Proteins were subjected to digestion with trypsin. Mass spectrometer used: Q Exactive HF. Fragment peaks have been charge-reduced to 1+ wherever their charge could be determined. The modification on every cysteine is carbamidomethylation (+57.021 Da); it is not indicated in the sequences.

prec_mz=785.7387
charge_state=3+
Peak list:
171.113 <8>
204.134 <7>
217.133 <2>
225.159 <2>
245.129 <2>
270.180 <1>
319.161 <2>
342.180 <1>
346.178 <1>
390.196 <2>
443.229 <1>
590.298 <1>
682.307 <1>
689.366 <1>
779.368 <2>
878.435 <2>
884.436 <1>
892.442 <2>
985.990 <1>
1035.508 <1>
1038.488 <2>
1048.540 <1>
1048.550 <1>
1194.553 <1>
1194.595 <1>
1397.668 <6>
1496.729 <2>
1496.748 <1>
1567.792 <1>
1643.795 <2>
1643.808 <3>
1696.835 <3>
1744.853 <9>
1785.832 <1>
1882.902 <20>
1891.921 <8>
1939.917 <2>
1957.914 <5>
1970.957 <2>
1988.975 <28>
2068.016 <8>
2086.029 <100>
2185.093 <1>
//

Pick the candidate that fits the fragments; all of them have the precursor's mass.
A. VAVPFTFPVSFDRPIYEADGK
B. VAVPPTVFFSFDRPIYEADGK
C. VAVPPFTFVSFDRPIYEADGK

C.

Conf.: secure, 99%
Ions assigned: 171.11 = b2+, 204.13 = y2+, 217.13 = PF-CO internal, 245.13 = PF internal, 270.18 = b3+, 319.16 = y3+, 342.18 = PPF internal, 346.18 = PFT internal, 390.20 = y4+, 443.23 = PPFT internal, 590.30 = PPFTF internal, 682.31 = y6+, 689.37 = PPFTFV internal, 892.44 = y8+, 985.99 = y17-H2O++, 1048.54 = y9+, 1397.67 = y12+, 1496.73 = y13+, 1643.81 = y14+, 1744.85 = y15+, 1891.92 = y16+, 1970.96 = y17-H2O+, 1988.98 = y17+, 2068.02 = y18-H2O+, 2086.03 = y18+, 2185.09 = y19+